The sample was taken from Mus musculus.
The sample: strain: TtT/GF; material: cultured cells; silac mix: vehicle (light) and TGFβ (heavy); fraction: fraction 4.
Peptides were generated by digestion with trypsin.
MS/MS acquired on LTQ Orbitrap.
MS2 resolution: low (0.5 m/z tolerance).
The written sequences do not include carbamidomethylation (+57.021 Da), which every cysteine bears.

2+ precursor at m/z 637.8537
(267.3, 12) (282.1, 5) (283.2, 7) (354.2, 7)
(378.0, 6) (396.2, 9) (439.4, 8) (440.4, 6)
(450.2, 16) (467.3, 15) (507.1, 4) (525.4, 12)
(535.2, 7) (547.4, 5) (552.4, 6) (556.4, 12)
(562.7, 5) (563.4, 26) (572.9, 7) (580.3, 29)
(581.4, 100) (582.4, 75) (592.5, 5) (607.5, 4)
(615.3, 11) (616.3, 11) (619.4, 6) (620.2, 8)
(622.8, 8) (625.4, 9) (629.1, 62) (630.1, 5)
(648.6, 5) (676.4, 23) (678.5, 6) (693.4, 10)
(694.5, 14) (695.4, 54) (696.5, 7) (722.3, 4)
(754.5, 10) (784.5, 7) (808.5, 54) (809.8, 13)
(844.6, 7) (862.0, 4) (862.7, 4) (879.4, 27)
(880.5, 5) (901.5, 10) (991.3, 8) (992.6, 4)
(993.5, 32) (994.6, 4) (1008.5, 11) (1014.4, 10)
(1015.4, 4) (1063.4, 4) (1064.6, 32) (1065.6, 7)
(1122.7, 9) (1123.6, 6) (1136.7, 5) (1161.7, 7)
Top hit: LPANALLGEENK[Label:13C(6)]
Confidence: 0.99
Other candidates: n/a
Modifications: a heavy SILAC label on K12
Formula: C49[13C]6H93N15O19
Calculated mass: 1273.6973 Da
Bonds covered: 9 of 11
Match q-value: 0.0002
From protein: Long-chain specific acyl-CoA dehydrogenase, mitochondrial (Acadl, P51174)
Position in protein: 268-279
Organism: Mus musculus
Order taken from the database: N4-A5
Assigned peaks:
* 267.3 = y2
* 525.4 = y4
* 695.4 = y6
* 808.5 = y7
* 993.5 = y9
* 1064.6 = y10
* 1161.7 = y11
* 581.4 = y11 2+
* 282.1 = b3
* 467.3 = b5
* 580.3 = b6
* 693.4 = b7
* 1008.5 = b10
* 1122.7 = b11
* 450.2 = b5-NH3
* 563.4 = b6-NH3
* 676.4 = b7-NH3
* 439.4 = a5
* 552.4 = a6
* 396.2 = y3 or b4
* 879.4 = y8 or b9
* 629.1 = precursor-H2O 2+
* 696.5 = y6 isotope
* 994.6 = y9 isotope
* 1065.6 = y10 isotope
* 1123.6 = b11 isotope